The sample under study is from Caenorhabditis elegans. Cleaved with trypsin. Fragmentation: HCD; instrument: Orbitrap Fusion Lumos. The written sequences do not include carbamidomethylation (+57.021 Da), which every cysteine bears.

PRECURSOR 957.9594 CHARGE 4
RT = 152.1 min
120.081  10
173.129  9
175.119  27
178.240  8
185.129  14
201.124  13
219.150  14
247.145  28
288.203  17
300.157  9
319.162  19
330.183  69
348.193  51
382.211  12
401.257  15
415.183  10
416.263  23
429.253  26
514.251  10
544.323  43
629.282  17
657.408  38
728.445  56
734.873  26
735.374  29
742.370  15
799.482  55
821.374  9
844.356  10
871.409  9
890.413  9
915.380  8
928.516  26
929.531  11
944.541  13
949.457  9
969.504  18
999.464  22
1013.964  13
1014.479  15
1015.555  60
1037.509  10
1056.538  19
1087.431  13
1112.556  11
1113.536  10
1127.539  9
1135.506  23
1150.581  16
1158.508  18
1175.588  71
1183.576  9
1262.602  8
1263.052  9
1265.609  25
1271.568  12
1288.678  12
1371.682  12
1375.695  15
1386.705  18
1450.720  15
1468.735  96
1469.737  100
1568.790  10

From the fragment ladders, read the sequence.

The precursor, m/z 957.9594 with charge state 4+, has neutral mass 3827.808 Da.

From the C-terminus, the y series, with water plus one proton (19.018) as its origin:
y1 175.119: +156.101 = R
y2 288.203: +113.084 = L/I
y3 416.263: +128.060 = Q
y4 544.323: +128.060 = Q
y5 657.408: +113.085 = L/I
y6 728.445: +71.037 = A
y7 799.482: +71.037 = A
y8 928.516: +129.034 = E
y9 1015.555: +87.039 = S
y10 1175.588: +160.033 = C(+57.02)
y11 1288.678: +113.090 = L/I
y12 1375.695: +87.017 = S
Going from the last y ion to the whole peptide (MH+): 2453.12 = residues not identified by this step

We read the b series from the N-terminus, starting from a proton (1.007):
b2 185.129: +184.122 = a gap (could be A + L/I, in either order)
b3 300.157: +115.028 = D
b4 415.183: +115.026 = D
b5 514.251: +99.068 = V
b6 629.282: +115.031 = D
b7 742.370: +113.088 = L/I
b8 871.409: +129.039 = E
b9 999.464: +128.055 = Q
b10 1112.556: +113.092 = L/I
b11 1183.576: +71.020 = A

Across the two ladders, b 1183.576 to the complement of y 1375.695: 1270.55 = residues not identified by this step

So far the sequence reads <184.122>DDVDLEQLA<1270.55>SLCSEAALQQLR, with masses in place of the unread parts. Mass does not tell L from I, so L stands for either.

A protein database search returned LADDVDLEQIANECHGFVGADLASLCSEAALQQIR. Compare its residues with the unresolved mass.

184.122 Da is LA, whose residues add up to 184.121.
1270.55 Da is NEC(+57.02)HGFVGADLA, whose residues add up to 1270.540.
The whole peptide comes to 3827.809 Da, against 3827.808 measured.

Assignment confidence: 0.99
Peak annotations:
| m/z | ion |
|---|---|
| 120.081 | imm. F |
| 173.129 | internal SL-CO |
| 175.119 | y1 |
| 185.129 | b2 |
| 201.124 | internal SL |
| 219.150 | internal FV-CO |
| 247.145 | internal FV |
| 288.203 | y2 |
| 300.157 | b3 |
| 415.183 | b4 |
| 416.263 | y3 |
| 514.251 | b5 |
| 544.323 | y4 |
| 629.282 | b6 |
| 657.408 | y5 |
| 728.445 | y6 |
| 742.370 | b7 |
| 799.482 | y7 |
| 871.409 | b8 |
| 928.516 | y8 |
| 999.464 | b9 |
| 1013.964 | b18^2 |
| 1015.555 | y9 |
| 1112.556 | b10 |
| 1135.506 | b21^2 |
| 1175.588 | y10 |
| 1183.576 | b11 |
| 1288.678 | y11 |
| 1375.695 | y12 |